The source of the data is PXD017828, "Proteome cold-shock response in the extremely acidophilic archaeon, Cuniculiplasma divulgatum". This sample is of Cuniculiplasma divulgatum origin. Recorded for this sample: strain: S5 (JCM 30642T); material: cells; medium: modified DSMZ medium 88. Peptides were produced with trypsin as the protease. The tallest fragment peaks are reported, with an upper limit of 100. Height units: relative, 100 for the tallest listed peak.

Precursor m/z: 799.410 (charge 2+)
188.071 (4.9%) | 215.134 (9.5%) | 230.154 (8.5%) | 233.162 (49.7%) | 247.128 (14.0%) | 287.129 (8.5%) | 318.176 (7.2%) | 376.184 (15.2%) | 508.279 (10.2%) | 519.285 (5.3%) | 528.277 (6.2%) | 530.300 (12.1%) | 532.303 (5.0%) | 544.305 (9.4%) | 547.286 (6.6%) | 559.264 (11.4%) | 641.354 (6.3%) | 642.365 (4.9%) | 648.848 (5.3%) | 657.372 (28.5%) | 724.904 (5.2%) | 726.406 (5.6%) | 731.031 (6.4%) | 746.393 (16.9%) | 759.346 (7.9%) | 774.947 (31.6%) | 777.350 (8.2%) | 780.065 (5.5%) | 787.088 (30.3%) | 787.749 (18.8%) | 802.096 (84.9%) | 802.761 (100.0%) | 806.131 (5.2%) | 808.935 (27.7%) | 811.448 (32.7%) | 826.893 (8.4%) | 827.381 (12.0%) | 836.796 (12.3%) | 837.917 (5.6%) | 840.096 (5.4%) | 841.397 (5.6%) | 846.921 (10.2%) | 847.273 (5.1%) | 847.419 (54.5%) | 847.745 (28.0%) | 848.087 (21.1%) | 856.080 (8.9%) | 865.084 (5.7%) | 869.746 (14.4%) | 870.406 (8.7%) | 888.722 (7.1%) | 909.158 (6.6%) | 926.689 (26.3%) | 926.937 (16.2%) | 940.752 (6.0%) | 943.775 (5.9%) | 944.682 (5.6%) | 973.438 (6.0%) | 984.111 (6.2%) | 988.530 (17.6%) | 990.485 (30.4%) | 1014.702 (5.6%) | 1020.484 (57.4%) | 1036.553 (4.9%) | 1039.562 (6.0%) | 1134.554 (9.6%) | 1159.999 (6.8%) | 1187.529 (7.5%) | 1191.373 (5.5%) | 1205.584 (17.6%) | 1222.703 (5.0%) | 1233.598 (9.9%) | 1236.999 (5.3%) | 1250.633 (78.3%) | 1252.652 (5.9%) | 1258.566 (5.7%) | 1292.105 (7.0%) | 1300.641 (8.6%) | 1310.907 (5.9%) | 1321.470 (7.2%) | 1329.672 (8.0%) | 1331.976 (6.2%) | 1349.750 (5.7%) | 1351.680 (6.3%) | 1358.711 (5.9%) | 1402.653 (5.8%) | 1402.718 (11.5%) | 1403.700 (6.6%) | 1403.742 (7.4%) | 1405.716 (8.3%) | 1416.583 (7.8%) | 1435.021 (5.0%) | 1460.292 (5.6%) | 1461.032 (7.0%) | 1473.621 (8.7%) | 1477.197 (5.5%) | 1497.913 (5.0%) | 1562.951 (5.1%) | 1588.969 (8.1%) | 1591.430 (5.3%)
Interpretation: ILLAEANQWPEDAK [60%]
Peak annotations: y5 559.264, b9 1039.562, y10 1187.529, y11 1258.566